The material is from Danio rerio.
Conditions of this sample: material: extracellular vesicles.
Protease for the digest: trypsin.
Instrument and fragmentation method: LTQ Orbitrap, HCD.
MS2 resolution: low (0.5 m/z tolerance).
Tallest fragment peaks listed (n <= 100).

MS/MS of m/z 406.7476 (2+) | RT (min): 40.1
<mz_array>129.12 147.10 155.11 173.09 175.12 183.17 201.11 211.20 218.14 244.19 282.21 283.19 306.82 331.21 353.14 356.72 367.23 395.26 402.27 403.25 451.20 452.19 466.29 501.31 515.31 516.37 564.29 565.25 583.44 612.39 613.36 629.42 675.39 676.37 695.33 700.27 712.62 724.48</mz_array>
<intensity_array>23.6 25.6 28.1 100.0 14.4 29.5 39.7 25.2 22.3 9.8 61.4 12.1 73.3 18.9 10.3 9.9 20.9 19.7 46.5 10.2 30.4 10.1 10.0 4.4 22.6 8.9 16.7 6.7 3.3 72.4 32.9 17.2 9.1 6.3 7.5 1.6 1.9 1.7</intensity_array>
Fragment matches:
| m/z | ion |
|---|---|
| 173.09 | a2 |
| 306.82 | y6++ |
| 612.39 | y6 |
| 402.27 | y4 |
| 201.11 | b2 |
| 613.36 | y6 M+1 |
| 183.17 | b2-H2O |
| 147.10 | y1 |
| 129.12 | y1-H2O |
| 515.31 | y5 |
| 218.14 | y2 |
| 331.21 | y3 |
| 403.25 | y4 M+1 |
| 516.37 | y5 M+1 |
| 724.48 | y7-NH3 |
Match: AEPLAIAK (0.99)
Molecular formula: C37H65N9O11 | Calculated monoisotopic mass: 811.4804 Da | Precursor error: +0.4 ppm | Share of listed intensity explained: 61% | Cleavages seen: 6 of 7 | Protein: Apolipoprotein B-100 (apoba, A0A8N7T7N7) | Protein's organism: Danio rerio | Order taken from the database: A1-E2